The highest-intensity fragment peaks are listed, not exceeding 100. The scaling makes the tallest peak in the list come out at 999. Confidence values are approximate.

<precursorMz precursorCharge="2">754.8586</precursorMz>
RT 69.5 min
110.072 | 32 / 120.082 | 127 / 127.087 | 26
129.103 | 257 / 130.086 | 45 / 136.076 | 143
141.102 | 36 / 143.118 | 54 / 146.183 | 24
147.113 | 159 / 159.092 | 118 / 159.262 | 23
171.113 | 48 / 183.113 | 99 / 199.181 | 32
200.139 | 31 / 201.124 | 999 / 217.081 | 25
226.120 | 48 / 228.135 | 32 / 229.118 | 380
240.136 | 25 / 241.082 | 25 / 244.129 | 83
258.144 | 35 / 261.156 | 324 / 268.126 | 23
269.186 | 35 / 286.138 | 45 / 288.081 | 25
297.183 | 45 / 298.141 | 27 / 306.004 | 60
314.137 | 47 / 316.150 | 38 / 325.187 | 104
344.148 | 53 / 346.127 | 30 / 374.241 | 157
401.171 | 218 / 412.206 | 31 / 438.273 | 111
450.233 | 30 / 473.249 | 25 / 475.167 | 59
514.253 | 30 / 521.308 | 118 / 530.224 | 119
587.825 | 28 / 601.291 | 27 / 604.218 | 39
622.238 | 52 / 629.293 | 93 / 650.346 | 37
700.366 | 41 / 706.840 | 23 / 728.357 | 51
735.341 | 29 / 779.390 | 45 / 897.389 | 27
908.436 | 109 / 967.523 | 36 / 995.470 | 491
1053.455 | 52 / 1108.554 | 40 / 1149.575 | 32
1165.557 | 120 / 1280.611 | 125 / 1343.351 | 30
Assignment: DLN[Deamidated]GLSEEEFINK (almost certain)
Modifications: deamidation on N3 | Precursor error: -1.0 ppm | Explained intensity: 71% | Cleavages seen: 11 of 12 | Neutral mass: 1507.703 Da
Marked peaks:
- 120.082: imm. F
- 129.103: y1-H2O
- 130.086: y1-NH3
- 143.118: GL-CO internal
- 147.113: y1
- 171.113: GL internal
- 200.139: IN-CO internal
- 201.124: a2
- 217.081: SE internal
- 228.135: IN internal
- 229.118: b2
- 240.136: GLS-H2O internal
- 244.129: y2-NH3
- 258.144: GLS internal
- 261.156: y2
- 286.138: LN[Deamidated]G internal
- 316.150: a3
- 344.148: b3
- 346.127: SEE internal
- 374.241: y3
- 401.171: b4
- 475.167: SEEE internal
- 514.253: b5
- 521.308: y4
- 601.291: b6
- 650.346: y5
- 779.390: y6
- 908.436: y7
- 995.470: y8
- 1108.554: y9
- 1165.557: y10
- 1280.611: y11

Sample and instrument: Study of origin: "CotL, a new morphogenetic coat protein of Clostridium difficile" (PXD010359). Species sampled: Clostridioides difficile 630. Conditions of this sample: strain: 630; material: spores; extract: total spore proteins, urea 8 M. The proteins underwent trypsin digestion. How were the spectra acquired? On Q Exactive HF, using HCD.